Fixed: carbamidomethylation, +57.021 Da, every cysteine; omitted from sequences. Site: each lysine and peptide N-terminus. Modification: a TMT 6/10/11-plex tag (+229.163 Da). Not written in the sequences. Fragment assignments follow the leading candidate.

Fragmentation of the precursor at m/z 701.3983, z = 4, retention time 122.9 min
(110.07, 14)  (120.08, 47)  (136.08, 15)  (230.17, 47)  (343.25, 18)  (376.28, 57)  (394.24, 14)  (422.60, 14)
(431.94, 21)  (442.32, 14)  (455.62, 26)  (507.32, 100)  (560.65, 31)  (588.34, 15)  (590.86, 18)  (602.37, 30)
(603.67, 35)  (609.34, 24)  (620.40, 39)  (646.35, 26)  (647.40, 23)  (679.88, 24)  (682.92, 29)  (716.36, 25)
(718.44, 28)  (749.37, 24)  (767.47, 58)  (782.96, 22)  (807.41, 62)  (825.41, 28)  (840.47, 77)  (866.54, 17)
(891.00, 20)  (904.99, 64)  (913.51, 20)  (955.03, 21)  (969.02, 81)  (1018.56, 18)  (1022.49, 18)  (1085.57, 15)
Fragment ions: 376.28 = y1+; 507.32 = y2+; 620.40 = y3+; 767.47 = y4+; 866.54 = y5+; 343.25 = b1+; 442.32 = b2+; 590.86 = b6++; 394.24 = b6+++; 647.40 = b7++; 431.94 = b7+++; 682.92 = b8++; 455.62 = b8+++; 718.44 = b9++; 782.96 = b10++; 840.47 = b11++; 560.65 = b11+++; 904.99 = b12++; 603.67 = b12+++; 969.02 = b13++; 646.35 = b13+++; 1018.56 = b14++; 110.07 = Imm-H; 120.08 = Imm-F; 230.17 = intact tag
Matches: {"LVHDKELAAEDEQVFLMK": "very high, 99%"}
Chemical formula: C118[13C]12H211N26[15N]3O36S; Calculated monoisotopic mass: 2801.5606 Da; Precursor error: +1.2 ppm; Share of listed intensity explained: 72%; From protein: Dynein light intermediate chain (DYNC1LI2, A0ABI7W4X0); Taxon: Felis catus; Stretches of unproven order: H3-E6

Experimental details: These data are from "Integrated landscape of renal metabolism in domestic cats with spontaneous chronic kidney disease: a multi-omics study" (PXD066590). The biological source of the sample is Felis catus. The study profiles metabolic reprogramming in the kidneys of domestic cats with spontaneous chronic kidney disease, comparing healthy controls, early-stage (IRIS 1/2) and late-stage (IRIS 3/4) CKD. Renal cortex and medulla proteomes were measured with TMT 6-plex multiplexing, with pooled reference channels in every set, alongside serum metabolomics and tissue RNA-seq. The sample: material: kidney medulla. Proteins were proteolysed with trypsin. The mass spectrometer used for acquisition was Orbitrap Fusion Lumos.